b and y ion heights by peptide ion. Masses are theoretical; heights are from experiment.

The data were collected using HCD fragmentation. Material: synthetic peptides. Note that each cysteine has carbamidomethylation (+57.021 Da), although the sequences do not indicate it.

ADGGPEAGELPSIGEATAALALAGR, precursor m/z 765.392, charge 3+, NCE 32
(175.119,34) "y1"
(187.071,24) "b2"
(232.140,27) "y2"
(303.178,37) "y3"
(416.262,53) "y4"
(487.299,88) "y5"
(527.210,13) "b6"
(598.247,26) "b7"
(600.383,49) "y6"
(671.420,100) "y7"
(742.457,59) "y8"
(784.311,23) "b9"
(843.505,68) "y9"
(897.395,46) "b10"
(914.542,19) "y10"
(1043.584,20) "y11"
(1100.606,39) "y12"

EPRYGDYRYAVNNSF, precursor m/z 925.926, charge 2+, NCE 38
(166.086,16) "y1"
(227.103,4) "b2"
(253.118,17) "y2"
(367.161,4) "y3"
(383.204,10) "b3"
(519.244,4) "b8(2+)"
(718.315,42) "b6"
(812.879,4) "y13(2+)"
(843.387,7) "b14(2+)"
(861.405,100) "y14(2+)"
(970.474,5) "y8"
(1133.537,78) "y9"
(1305.586,9) "y11"
(1468.649,14) "y12"

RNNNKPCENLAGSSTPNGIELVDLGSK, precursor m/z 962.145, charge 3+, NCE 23
(147.113,5) "y1"
(234.145,5) "y2"
(271.151,3) "b2"
(291.166,17) "y3"
(385.194,5) "b3"
(404.250,33) "y4"
(499.237,10) "b4"
(507.233,6) "b8(2+)"
(519.277,21) "y5"
(564.254,7) "b9(2+)"
(618.346,7) "y6"
(620.796,23) "b10(2+)"
(621.340,26) "y12(2+)"
(627.332,43) "b5"
(656.315,35) "b11(2+)"
(671.864,7) "y13(2+)"
(684.826,12) "b12(2+)"
(728.341,16) "b13(2+)"
(731.430,9) "y7"
(771.858,20) "b14(2+)"
(787.407,4) "y16(2+)"
(822.381,69) "b15(2+)"
(860.472,19) "y8"
(927.929,6) "b17(2+)"
(973.556,4) "y9"
(1012.982,8) "b19(2+)"
(1030.578,10) "y10"
(1077.503,6) "b20(2+)"
(1127.501,3) "b9"
(1129.552,12) "y22(2+)"
(1134.045,8) "b21(2+)"
(1144.621,9) "y11"
(1183.579,6) "b22(2+)"
(1240.585,5) "b10"
(1241.093,12) "b23(2+)"
(1241.674,100) "y12"
(1297.635,3) "b24(2+)"
(1326.146,3) "b25(2+)"
(1342.721,13) "y13"
(1429.753,10) "y14"
(1516.785,4) "y15"
(1573.807,18) "y16"
(1643.755,3) "b15"
(1644.844,12) "y17"

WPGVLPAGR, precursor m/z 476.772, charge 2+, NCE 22
(175.119,1) "y1"
(200.619,1) "y4(2+)"
(232.140,1) "y2"
(257.161,2) "y5(2+)"
(284.139,16) "b2"
(303.178,2) "y3"
(335.206,1) "y7(2+)"
(341.161,4) "b3"
(383.732,100) "y8(2+)"
(400.230,60) "y4"
(440.229,12) "b4"
(513.314,37) "y5"
(553.313,8) "b5"
(612.383,21) "y6"
(669.404,44) "y7"
(766.457,41) "y8"

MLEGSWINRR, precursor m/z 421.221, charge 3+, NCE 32
(166.114,1) "y2(2+)"
(175.119,15) "y1"
(223.135,1) "y3(2+)"
(245.132,6) "b2"
(279.677,2) "y4(2+)"
(331.220,1) "y2"
(372.717,4) "y5(2+)"
(374.174,1) "b3"
(416.233,5) "y6(2+)"
(444.744,55) "y7(2+)"
(509.265,100) "y8(2+)"
(558.347,2) "y4"
(565.807,79) "y9(2+)"
(744.426,1) "y5"
(831.458,1) "y6"
(888.480,1) "y7"
(1017.522,1) "y8"

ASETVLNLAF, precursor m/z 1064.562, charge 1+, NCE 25
(159.076,1) "b2"
(166.086,1) "y1"
(237.123,1) "y2"
(288.119,2) "b3"
(350.207,4) "y3"
(389.167,11) "b4"
(464.250,6) "y4"
(488.235,37) "b5"
(577.334,19) "y5"
(601.319,29) "b6"
(715.362,34) "b7"
(777.451,1) "y7"
(828.446,100) "b8"
(899.483,32) "b9"
(906.493,1) "y8"

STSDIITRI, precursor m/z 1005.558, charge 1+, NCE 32
(189.087,6) "b2"
(288.203,4) "y2"
(389.251,6) "y3"
(391.146,48) "b4"
(502.335,33) "y4"
(504.230,31) "b5"
(615.419,100) "y5"
(617.314,7) "b6"
(718.362,6) "b7"
(874.463,25) "b8"